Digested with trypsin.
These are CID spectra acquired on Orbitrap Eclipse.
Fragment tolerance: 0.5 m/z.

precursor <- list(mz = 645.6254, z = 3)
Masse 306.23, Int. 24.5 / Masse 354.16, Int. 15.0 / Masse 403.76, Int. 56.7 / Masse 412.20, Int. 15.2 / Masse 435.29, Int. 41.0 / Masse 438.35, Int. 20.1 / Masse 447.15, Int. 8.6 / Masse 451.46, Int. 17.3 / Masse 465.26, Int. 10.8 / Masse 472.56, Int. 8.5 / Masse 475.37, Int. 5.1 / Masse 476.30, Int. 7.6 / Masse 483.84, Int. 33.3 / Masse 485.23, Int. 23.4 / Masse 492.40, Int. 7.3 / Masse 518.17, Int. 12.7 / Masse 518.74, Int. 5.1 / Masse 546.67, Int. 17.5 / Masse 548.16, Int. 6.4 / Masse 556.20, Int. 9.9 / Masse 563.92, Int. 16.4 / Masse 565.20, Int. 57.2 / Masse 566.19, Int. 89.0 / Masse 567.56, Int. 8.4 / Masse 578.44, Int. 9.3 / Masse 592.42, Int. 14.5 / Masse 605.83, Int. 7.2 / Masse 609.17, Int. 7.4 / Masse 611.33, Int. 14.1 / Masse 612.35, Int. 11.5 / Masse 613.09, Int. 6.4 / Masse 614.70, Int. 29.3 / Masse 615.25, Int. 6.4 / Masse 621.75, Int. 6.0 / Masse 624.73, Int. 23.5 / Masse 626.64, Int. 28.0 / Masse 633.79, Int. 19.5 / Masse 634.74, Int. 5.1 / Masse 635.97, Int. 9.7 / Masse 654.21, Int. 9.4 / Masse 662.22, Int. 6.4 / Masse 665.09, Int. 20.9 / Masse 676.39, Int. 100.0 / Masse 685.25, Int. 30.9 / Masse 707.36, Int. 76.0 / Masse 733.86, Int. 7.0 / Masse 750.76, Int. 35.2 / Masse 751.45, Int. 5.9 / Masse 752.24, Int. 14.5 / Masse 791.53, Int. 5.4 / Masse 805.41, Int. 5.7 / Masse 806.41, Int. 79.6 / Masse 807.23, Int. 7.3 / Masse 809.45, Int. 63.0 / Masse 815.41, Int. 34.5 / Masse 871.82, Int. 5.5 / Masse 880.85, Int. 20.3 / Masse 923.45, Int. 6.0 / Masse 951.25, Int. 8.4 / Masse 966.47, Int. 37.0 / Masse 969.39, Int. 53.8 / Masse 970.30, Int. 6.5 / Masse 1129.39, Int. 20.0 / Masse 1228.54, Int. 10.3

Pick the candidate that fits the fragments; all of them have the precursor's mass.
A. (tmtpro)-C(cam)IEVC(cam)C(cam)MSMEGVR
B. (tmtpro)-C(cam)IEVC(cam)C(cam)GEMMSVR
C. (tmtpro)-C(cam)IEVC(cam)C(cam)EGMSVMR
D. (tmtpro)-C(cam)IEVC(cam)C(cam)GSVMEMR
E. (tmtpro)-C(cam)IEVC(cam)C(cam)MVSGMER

Option D. Matched b and y ions: 12 for A, 14 for B, 14 for C, 17 for D and 14 for E.

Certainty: very strong
Assignments: [(306.23, "y2"), (435.29, "y3"), (566.19, "y4"), (752.24, "y6"), (809.45, "y7"), (969.39, "y8"), (485.23, "y8^2"), (1129.39, "y9"), (565.20, "y9^2"), (1228.54, "y10"), (614.70, "y10^2"), (465.26, "b1"), (578.44, "b2"), (707.36, "b3"), (354.16, "b3^2"), (806.41, "b4"), (403.76, "b4^2"), (966.47, "b5"), (483.84, "b5^2"), (563.92, "b6^2"), (592.42, "b7^2"), (635.97, "b8^2"), (685.25, "b9^2"), (750.76, "b10^2"), (815.41, "b11^2"), (880.85, "b12^2"), (548.16, "y4-H2O"), (476.30, "y8-H2O^2"), (556.20, "y9-H2O^2"), (605.83, "y10-H2O^2"), (676.39, "b9-H2O^2"), (871.82, "b12-H2O^2"), (807.23, "b4 isotope"), (970.30, "y8 isotope")]